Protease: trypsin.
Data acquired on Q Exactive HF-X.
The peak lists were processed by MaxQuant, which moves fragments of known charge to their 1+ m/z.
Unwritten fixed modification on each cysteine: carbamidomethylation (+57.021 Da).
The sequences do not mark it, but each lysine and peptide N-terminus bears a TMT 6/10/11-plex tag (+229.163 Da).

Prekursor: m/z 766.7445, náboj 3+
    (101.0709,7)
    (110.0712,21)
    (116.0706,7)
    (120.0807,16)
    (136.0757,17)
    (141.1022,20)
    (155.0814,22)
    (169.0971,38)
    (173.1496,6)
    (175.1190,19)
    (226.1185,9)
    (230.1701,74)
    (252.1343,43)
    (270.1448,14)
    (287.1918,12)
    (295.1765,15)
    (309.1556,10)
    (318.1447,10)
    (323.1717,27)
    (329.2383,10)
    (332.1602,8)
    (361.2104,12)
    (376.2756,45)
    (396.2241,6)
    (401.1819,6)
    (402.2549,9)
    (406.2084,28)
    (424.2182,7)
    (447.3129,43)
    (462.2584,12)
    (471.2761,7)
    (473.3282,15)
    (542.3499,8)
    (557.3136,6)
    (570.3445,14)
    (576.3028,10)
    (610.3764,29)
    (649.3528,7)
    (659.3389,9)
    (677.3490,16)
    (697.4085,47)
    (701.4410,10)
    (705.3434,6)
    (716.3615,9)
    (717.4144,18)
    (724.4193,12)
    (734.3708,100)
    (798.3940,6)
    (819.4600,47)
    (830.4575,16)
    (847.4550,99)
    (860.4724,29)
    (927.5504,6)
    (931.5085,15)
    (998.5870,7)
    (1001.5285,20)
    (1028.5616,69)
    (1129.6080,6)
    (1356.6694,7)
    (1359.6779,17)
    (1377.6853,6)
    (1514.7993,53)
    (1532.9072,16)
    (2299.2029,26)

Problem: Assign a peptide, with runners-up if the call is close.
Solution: MTNTGLPGPATPAYSYAK
Assignment confidence: 99%
Also possible: -

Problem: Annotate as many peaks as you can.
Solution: 376.28 -> y1 | 447.31 -> y2 | 610.38 -> y3 | 697.41 -> y4 | 860.47 -> y5 | 931.51 -> y6 | 1028.56 -> y7 | 1129.61 -> y8 | 649.35 -> y10++ | 361.21 -> b1 | 462.26 -> b2 | 576.30 -> b3 | 677.35 -> b4 | 734.37 -> b5 | 847.46 -> b6 | 1001.53 -> b8 | 659.34 -> b4-H2O | 716.36 -> b5-H2O | 819.46 -> a6 | 141.10 -> internal PA-CO | 155.08 -> internal PG | 169.10 -> internal PA | 226.12 -> internal GPA | 252.13 -> internal PGP | 270.14 -> internal PAT | 323.17 -> internal PGPA | 332.16 -> internal PAY | 424.22 -> internal PGPAT | 136.08 -> imm Y | 230.17 -> whole tag

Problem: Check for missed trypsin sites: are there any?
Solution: Missed cleavages: none.